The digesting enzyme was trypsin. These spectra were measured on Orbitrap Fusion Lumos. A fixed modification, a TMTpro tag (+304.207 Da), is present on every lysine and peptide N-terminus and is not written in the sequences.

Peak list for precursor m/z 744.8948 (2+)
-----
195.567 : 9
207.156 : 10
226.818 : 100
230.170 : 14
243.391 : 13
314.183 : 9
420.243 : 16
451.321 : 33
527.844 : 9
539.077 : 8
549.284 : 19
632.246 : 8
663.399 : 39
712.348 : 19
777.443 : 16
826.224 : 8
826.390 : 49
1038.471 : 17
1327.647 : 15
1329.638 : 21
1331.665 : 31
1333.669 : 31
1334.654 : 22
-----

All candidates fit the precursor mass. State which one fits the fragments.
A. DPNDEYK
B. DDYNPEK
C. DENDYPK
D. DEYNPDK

D
Matched ions (b and y): 3 for A, 3 for B, 4 for C and 8 for D.

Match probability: 99%
What each peak is:
b4 826.390
y3 663.399
y1 451.321
b3 712.348
b2 549.284
b6 1038.471
b1 420.243
y4 777.443